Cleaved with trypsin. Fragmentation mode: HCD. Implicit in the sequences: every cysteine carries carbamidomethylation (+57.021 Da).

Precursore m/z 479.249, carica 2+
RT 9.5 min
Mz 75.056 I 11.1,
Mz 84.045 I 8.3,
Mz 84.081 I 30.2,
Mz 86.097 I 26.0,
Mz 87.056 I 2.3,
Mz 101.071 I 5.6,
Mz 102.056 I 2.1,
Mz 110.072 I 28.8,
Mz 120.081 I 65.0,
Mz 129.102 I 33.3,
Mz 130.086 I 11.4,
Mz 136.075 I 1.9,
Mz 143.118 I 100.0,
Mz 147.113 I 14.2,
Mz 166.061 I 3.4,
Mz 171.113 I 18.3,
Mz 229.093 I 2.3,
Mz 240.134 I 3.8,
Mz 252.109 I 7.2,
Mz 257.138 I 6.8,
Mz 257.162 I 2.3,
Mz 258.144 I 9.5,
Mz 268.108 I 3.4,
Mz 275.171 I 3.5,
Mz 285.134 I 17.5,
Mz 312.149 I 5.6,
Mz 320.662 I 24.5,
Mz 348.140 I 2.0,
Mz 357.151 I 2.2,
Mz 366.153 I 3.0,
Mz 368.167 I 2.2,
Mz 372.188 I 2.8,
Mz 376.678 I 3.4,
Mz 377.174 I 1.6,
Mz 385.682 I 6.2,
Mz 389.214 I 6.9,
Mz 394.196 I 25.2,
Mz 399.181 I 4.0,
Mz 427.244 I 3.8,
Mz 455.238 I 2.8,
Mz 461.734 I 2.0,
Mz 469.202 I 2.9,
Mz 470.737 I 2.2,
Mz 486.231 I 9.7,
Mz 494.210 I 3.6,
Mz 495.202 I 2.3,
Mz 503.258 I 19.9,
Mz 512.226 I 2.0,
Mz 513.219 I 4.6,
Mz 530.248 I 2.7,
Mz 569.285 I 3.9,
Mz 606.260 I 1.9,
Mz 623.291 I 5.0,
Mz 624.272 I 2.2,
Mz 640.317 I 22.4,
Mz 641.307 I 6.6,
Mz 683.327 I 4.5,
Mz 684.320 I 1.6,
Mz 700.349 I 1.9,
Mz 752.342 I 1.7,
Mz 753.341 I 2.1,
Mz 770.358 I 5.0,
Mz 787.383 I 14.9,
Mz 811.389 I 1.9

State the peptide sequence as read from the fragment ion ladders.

The precursor sits at m/z 479.249 with charge 2+, so the neutral mass is 956.483 Da.

For the y series, read from the C-terminus and start from water plus a proton (19.018):
y1 147.113: +128.095 = K
y2 275.171: +128.058 = Q
y3 389.214: +114.043 = N
y4 503.258: +114.044 = N
y5 640.317: +137.059 = H
y6 787.383: +147.066 = F
MH+ minus the last y ion: 170.11 = a gap that fits A + V, or G + L/I (order open)

Series: b; read from: N-terminus; start: a proton (1.007):
b2 171.113: +170.106 = a gap that fits A + V, or G + L/I (order open)
b4 455.238: +284.125 = a gap that fits F + H (order open)
b5 569.285: +114.047 = N
b6 683.327: +114.042 = N
b7 811.389: +128.062 = Q
Spacing between the final b ion and MH+ minus water: 128.09 = K

The steps fix [gap 170.106]FHNNQK, where a mass stands for residues that they leave open.

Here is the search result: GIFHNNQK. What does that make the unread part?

GI accounts for the 170.106 gap (calc. 170.106).
Total: 956.483 Da calculated, 956.483 Da from the precursor.

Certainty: confident
Assignments:
mz,ion
147.113,y1
275.171,y2
389.214,y3
503.258,y4
640.317,y5
320.662,y5 2+
787.383,y6
394.196,y6 2+
171.113,b2
455.238,b4
569.285,b5
683.327,b6
811.389,b7
129.102,y1-H2O
130.086,y1-NH3
257.162,y2-H2O
258.144,y2-NH3
372.188,y3-NH3
486.231,y4-NH3
623.291,y5-NH3
312.149,y5-NH3 2+
770.358,y6-NH3
385.682,y6-NH3 2+
143.118,a2
427.244,a4
470.737,p-NH3 2+
229.093,int. NN
252.109,int. HN
257.138,int. FH-CO
285.134,int. FH
357.151,int. NNQ
366.153,int. HNN
494.210,int. HNNQ
513.219,int. FHNN
84.045,Q-NH3 immonium
84.081,K-NH3 immonium
86.097,L/I immonium
87.056,N immonium
101.071,Q immonium
110.072,H immonium
120.081,F immonium